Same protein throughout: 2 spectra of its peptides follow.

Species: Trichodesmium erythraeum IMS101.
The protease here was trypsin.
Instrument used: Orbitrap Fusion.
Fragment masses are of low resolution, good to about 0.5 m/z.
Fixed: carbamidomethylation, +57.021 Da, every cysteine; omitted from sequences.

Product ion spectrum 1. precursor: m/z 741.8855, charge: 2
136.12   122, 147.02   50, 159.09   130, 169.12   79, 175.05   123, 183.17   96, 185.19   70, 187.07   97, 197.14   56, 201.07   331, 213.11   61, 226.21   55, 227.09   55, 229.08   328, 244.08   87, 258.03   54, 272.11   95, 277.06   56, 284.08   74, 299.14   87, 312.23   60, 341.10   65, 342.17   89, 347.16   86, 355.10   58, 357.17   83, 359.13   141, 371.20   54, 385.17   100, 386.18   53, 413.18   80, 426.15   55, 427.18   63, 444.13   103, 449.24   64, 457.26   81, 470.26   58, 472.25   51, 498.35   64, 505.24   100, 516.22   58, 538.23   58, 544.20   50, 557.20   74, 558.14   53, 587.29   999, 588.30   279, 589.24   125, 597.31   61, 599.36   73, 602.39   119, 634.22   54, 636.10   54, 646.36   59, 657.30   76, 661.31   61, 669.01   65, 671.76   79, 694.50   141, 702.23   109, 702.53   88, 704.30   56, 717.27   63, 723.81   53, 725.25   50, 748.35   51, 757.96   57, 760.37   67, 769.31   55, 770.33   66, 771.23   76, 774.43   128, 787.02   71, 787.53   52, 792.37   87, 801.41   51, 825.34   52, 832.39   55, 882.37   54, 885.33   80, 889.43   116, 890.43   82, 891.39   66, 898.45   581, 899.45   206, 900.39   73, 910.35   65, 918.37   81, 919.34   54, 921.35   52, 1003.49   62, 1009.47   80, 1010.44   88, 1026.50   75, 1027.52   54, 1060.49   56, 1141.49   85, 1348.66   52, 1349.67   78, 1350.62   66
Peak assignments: 175.05 y(1) +R, 359.13 y(3) +AL, 587.29 y(5) +PM, 702.23 y(6) +D, 801.41 y(7) +V, 898.45 y(8) +P, 1026.50 y(9) +Q, 1141.49 y(10) +D, 229.08 b(2) +DL, 342.17 b(3) +L, 457.26 b(4) +D, 472.25 y(4)-H2O, 1009.47 y(9)-NH3, 1349.67 y(12)-H2O, 201.07 a(2), 557.20 a(5), 588.30 y(5) iso1, 899.45 y(8) iso1, 1027.52 y(9) iso1
Call: DLLDQPVDPMALR
Est. probability: 99%

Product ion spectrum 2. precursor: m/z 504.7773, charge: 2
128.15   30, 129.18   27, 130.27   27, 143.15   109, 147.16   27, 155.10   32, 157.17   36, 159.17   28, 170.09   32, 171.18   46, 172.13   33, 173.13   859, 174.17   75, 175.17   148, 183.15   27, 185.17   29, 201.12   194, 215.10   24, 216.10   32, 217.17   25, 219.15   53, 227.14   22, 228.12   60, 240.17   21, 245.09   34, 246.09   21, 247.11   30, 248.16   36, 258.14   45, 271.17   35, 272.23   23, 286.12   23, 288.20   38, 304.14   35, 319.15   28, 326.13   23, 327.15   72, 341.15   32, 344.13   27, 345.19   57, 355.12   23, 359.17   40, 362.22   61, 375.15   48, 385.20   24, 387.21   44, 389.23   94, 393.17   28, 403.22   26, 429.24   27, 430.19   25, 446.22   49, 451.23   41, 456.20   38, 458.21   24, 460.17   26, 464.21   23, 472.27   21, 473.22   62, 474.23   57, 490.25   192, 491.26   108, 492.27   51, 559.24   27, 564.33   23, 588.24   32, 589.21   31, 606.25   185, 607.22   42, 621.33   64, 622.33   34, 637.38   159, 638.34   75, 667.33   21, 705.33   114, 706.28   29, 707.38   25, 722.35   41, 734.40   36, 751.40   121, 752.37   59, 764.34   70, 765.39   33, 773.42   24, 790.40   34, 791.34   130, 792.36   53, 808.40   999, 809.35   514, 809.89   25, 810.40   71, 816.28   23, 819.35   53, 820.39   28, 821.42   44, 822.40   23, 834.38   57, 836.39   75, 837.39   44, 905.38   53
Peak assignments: 175.17 y(1) +R, 288.20 y(2) +I, 389.23 y(3) +T, 490.25 y(4) +T, 637.38 y(5) +F, 751.40 y(6) +N, 808.40 y(7) +G, 201.12 b(2) +SL, 258.14 b(3) +G, 834.38 b(8), 271.17 y(2)-NH3, 472.27 y(4)-H2O, 473.22 y(4)-NH3, 734.40 y(6)-NH3, 790.40 y(7)-H2O, 791.34 y(7)-NH3, 183.15 b(2)-H2O, 240.17 b(3)-H2O, 355.12 b(4)-NH3, 173.13 a(2), 638.34 y(5) iso1, 752.37 y(6) iso1, 792.36 y(7)-NH3 iso1, 809.35 y(7) iso1
Call: SLGNFTTIR
Est. probability: 99%

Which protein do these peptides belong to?
Cysteine--tRNA ligase (cysS, Q10XJ9).

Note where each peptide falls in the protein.
SLGNFTTIR (276-284), DLLDQPVDPMALR (285-297).

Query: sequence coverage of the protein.
Coverage 4% (22/489 residues).